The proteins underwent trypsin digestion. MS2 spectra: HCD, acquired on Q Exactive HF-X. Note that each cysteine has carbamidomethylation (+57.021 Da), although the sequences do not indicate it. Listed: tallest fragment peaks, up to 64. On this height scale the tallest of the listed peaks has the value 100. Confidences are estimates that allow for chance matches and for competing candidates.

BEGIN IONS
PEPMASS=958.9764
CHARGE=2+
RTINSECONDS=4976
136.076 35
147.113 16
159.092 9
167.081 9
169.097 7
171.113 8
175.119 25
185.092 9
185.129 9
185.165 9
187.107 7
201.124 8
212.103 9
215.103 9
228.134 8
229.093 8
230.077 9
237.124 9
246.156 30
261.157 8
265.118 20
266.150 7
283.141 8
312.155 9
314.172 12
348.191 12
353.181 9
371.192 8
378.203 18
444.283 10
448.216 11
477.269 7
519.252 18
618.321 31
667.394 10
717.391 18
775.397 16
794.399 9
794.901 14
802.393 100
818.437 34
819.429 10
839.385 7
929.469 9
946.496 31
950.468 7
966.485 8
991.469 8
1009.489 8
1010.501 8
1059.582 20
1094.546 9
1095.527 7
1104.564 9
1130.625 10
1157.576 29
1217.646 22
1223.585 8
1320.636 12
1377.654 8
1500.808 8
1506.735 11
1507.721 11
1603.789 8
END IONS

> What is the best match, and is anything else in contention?
#1 VDVPPWEAALMSSSVSNK, probability 99%

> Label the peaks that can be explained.
802.393: y15^2+, 147.113: y1, 348.191: y3, 314.172: b3, 1506.735: y14, 312.155: internal DVP, 1094.546: y11, 159.092: Imm-W, 215.103: b2, 1603.789: y15, 261.157: y2, 1223.585: y12, 950.468: precursor-NH3^2+, 839.385: y8, 187.107: a2

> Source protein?
Uncharacterized protein (Esi_0071_0111, D7G657), residues 97 to 114.

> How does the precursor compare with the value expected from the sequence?
A theoretical m/z of 958.9748 puts the error at +1.7 ppm.

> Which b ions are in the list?
b2 and b3.